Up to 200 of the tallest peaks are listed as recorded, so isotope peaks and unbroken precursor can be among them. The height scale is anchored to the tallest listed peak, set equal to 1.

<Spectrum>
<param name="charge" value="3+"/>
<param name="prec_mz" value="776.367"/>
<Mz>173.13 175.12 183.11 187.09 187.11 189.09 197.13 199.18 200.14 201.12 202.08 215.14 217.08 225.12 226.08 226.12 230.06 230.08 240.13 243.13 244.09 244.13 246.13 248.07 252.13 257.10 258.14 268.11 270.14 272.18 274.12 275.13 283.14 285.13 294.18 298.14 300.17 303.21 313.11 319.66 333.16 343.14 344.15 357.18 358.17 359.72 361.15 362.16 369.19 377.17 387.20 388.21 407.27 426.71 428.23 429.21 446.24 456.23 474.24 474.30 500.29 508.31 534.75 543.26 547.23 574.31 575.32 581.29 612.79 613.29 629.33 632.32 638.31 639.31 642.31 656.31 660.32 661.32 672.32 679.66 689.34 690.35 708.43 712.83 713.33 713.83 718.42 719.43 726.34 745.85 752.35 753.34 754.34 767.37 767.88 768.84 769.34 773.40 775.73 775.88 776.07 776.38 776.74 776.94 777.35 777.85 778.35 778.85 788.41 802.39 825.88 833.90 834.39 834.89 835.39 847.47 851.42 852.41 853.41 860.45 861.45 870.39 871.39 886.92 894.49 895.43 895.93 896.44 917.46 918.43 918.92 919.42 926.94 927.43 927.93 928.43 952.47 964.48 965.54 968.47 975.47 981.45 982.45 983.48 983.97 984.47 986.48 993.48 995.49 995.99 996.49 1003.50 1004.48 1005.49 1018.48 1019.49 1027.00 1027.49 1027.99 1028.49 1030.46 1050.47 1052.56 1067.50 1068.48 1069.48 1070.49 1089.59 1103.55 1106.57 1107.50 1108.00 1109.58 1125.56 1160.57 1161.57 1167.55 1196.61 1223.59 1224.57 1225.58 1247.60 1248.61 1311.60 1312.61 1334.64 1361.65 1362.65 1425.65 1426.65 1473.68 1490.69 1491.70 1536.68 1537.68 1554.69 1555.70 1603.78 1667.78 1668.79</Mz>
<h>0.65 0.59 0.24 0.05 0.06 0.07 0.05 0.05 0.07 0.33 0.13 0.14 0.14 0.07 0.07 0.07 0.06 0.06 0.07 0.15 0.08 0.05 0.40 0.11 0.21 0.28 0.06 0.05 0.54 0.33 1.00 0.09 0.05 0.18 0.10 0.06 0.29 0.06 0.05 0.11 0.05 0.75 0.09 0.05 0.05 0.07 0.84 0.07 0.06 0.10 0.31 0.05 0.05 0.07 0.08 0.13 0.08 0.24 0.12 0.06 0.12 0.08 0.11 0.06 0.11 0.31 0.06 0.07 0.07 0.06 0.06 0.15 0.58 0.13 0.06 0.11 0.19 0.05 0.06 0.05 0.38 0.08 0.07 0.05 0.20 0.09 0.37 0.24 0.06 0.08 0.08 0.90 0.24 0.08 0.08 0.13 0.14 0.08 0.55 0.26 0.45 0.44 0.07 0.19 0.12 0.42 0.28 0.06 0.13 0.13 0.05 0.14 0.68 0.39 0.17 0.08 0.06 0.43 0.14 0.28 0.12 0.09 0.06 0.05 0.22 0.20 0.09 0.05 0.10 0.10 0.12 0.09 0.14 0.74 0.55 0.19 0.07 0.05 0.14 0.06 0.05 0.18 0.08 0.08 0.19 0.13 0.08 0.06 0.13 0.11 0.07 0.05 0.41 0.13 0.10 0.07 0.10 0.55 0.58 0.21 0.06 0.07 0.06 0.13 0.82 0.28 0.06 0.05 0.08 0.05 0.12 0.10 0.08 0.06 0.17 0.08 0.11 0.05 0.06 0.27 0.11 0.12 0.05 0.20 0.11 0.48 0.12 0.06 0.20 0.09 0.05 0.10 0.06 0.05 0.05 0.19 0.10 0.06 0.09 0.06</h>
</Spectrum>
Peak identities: y1 +R 175.12, y2 +K 303.21, y4 +MM[+15.9949] 581.29, y5 +G 638.31, y5²⁺ 319.66, y6 +N[+0.9840] 753.34, y6²⁺ 377.17, y7 +V 852.41, y7²⁺ 426.71, y8 +E 981.45, y9 +S 1068.48, y9²⁺ 534.75, y10 +V 1167.55, y11 +G 1224.57, y11²⁺ 612.79, y12 +S 1311.60, y12²⁺ 656.31, y13 +N 1425.65, y13²⁺ 713.33, y14 +E 1554.69, y15 +L 1667.78, y15²⁺ 834.39, y16²⁺ +W 927.43, y17²⁺ +L 983.97, y18²⁺ +S 1027.49, y19²⁺ +C[+57.0215] 1107.50, b2 +LC[+57.0215] 274.12, b3 +S 361.15, b4 +L 474.24, b5 +W 660.32, b6 +L 773.40, y5-CH4SO 574.31, y6-CH4SO 689.34, y7-CH4SO 788.41, y8-CH4SO 917.46, y9-CH4SO 1004.48, y9-H2O 1050.47, y10-CH4SO 1103.55, y11-CH4SO 1160.57, y12-CH4SO 1247.60, y13-CH4SO 1361.65, y14-CH4SO 1490.69, y14-H2O 1536.68, y14-H2O²⁺ 768.84, y14-NH3²⁺ 769.34, y15-CH4SO 1603.78, y15-CH4SO²⁺ 802.39, y15-NH3²⁺ 825.88, y16-CH4SO²⁺ 895.43, y16-H2O²⁺ 918.43, y18-CH4SO²⁺ 995.49, y18-H2O²⁺ 1018.48, b3-H2O 343.14, b4-H2O 456.23, b5-H2O 642.31, a2 246.13, a3 333.16, a4 446.24, a5 632.32, internal-SL-CO 173.13, internal-SL-H2O 183.11, internal-VS 187.11, internal-SE-CO 189.09, internal-SL 201.12, internal-NS 202.08, internal-LE-CO 215.14, internal-SE 217.08, internal-LE-H2O 225.12, internal-EN-H2O 226.08, internal-SGV-H2O 226.12, internal-C[+57.0215]S-H2O 230.06, internal-LE 243.13, internal-EN 244.09, internal-SGV 244.13, internal-C[+57.0215]S 248.07, internal-LW-CO 272.18, internal-LW 300.17, internal-EVN[+0.9840] 344.15, internal-LEN 357.18, internal-NSGV 358.17, internal-SLW-H2O 369.19, internal-SLW 387.20, internal-WLE 429.21, internal-SLWL 500.29, internal-WLEN 543.26, internal-C[+57.0215]SLW 547.23, b2 13C 275.13, b3 13C 362.16, internal-SLW 13C 388.21, y5-CH4SO 13C 575.32, y11²⁺ 13C 613.29, y5 13C 639.31, b5 13C 661.32, y6-CH4SO 13C 690.35, y13²⁺ 13C 713.83, y6 13C 754.34, y15²⁺ 13C 834.89, y15²⁺ 13C2 835.39, y7 13C 853.41, y16-CH4SO²⁺ 13C 895.93, y16-CH4SO²⁺ 13C2 896.44, y16²⁺ 13C 927.93, y16²⁺ 13C2 928.43, y8 13C 982.45, y17²⁺ 13C 984.47, y18-CH4SO²⁺ 13C 995.99, y18-CH4SO²⁺ 13C2 996.49, y9-CH4SO 13C 1005.49, y18²⁺ 13C 1027.99, y18²⁺ 13C2 1028.49, y9 13C 1069.48, y9 13C2 1070.49, y19²⁺ 13C 1108.00, y11-CH4SO 13C 1161.57, y11 13C 1225.58, y12-CH4SO 13C 1248.61, y12 13C 1312.61, y13-CH4SO 13C 1362.65, y13 13C 1426.65, y14-CH4SO 13C 1491.70, y14-H2O 13C 1537.68, y14 13C 1555.70, y15 13C 1668.79
Possible peptides:
1. LC[+57.0215]SLWLENSGVSEVN[+0.9840]GMM[+15.9949]KR - possible
2. LC[+57.0215]SLWLENSGVSEVN[+0.9840]GM[+15.9949]MKR - possible
Too few site-determining ions to place the modification firmly.
From protein: Serine-protein kinase ATM (ATM, Q13315)
Precursor neutral mass: 2326.079 Da

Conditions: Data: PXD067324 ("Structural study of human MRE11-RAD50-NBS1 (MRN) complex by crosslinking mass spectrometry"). Sample: Homo sapiens. Crosslinking mass spectrometry of purified recombinant human MRE11-RAD50-NBS1 (MRN) complex bound to DNA in the presence of ATM, to support cryo-EM structural models of DNA end sensing. One crosslinked gel sample was injected twice with two stepped collision energy settings. Experimental condition: material: purified recombinant MRN complex with ATM and DNA; strain: Expi293F (expression host); treatment: BS3 crosslinking with 80 bp dsDNA, ATP and ATM; extract: in-gel trypsin digest. The enzyme used for digestion was trypsin. The experiment used Orbitrap Exploris 480 as its mass spectrometer. Fragment peaks have been charge-reduced to 1+ wherever their charge could be determined.